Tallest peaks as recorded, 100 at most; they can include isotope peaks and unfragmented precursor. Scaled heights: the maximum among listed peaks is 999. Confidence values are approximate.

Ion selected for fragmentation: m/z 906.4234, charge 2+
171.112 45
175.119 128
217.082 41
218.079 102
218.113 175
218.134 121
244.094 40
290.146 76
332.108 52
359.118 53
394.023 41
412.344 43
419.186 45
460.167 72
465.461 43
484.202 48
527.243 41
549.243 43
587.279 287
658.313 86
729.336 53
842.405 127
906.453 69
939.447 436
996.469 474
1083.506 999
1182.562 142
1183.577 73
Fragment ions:
175.119,y1
996.469,y10
1083.506,y11
729.336,b7
484.202,b5-17
171.112,internal GL
Peptide call: DSQGLLDSSLM[Oxidation]ASGTASR (possible, 60%)
Neutral mass: 1810.832 Da

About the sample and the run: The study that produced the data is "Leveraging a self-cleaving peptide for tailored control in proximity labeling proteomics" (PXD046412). This one is from Homo sapiens. The sample: material: cells; extract: streptavidin pull-down of biotinylated proteins. Proteins were subjected to digestion with trypsin. The data come from Q Exactive HF. Fragment peaks have been charge-reduced to 1+ wherever their charge could be determined.